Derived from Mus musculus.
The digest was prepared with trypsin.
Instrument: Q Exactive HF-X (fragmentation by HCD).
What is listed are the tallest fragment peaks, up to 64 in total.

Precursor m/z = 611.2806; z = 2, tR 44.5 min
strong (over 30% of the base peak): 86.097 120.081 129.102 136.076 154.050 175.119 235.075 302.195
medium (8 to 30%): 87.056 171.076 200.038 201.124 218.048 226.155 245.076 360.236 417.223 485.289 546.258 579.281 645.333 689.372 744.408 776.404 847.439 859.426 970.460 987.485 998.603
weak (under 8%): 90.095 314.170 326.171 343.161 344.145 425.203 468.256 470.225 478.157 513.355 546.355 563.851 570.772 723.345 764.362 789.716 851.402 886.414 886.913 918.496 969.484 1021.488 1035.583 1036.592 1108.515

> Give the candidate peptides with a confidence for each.
SM[Oxidation]QDVVEDFK[Label:13C(6)15N(2)]
Estimated confidence: very high, 99%

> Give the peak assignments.
y2 at 302.195; y3 at 417.223; y4 at 546.258; y5 at 645.333; y6 at 744.408; y7 at 859.426; y8 at 987.485; b2 at 235.075; b4 at 478.157; y5-H2O^2+ at 314.170; y8-H2O at 969.484; y8-NH3 at 970.460; b2-CH4SO at 171.076; prec-CH4SO^2+ at 579.281; internal QDV at 343.161; internal VED at 344.145; Imm-F at 120.081

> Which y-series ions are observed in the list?
y2, y3, y4, y5, y6, y7 and y8.

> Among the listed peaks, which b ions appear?
b2 and b4.

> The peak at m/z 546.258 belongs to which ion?
m/z: 546.258 | Ion: y4 | Description: the last 4 residues (EDFK), charge 1+

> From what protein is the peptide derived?
Keratin 90 (Krt90, E9Q1Z0), residues 219 to 228.